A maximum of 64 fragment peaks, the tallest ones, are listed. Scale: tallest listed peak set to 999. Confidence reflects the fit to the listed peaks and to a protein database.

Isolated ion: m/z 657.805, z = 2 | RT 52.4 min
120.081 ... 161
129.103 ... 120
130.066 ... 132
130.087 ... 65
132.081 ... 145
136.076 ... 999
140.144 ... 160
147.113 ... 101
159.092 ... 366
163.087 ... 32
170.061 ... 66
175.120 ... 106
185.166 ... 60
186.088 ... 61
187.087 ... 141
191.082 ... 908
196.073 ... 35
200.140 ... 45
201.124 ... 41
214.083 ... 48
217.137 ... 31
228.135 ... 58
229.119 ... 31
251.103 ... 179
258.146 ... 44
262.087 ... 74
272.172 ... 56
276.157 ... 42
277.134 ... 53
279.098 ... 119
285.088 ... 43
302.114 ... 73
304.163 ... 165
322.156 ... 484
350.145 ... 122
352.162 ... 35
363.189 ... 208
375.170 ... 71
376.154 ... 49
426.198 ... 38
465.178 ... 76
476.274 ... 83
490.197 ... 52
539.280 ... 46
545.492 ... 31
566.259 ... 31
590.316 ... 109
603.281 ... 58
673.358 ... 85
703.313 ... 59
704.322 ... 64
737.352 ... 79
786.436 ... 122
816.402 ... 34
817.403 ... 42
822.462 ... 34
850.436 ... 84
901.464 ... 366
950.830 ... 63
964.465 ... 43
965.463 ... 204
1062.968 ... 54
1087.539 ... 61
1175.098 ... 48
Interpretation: YWDLM(ox)NLSEK, probability 99%
PTMs: oxidation on M5
Theoretical neutral mass: 1313.5962 Da
Explained intensity: 50%
Cleavages seen: 8 of 9
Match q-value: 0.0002
Protein match: GTP-binding protein 4 (GTPBP4, Q9BZE4)
Protein's organism: Homo sapiens
Peak assignments: 136.08 -> imm Y, 322.16 -> a2, 159.09 -> imm W, 901.46 -> y8-64, 363.19 -> y3, 965.46 -> y8, 786.44 -> y7-64, 129.10 -> y1-18, 590.32 -> y5, 147.11 -> y1, 673.36 -> y6-64, 850.44 -> y7, 476.27 -> y4, 737.35 -> y6, 465.18 -> b3, 375.17 -> LM(ox)N internal, 130.09 -> y1-17, 1087.54 -> y9-64, 490.20 -> DLM(ox)N internal, 376.15 -> DLM(ox) internal, 258.15 -> y2-18, 276.16 -> y2

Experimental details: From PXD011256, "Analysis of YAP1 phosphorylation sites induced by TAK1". The sample comes from Homo sapiens. Conditions of this sample: strain: HEK293T; material: cells; genotype: Flag-YAP with HA-TAK1 kinase-dead overexpression; extract: anti-Flag immunoprecipitate (YAP). Proteolysis was carried out with trypsin. Measured on LTQ Orbitrap Elite (HCD).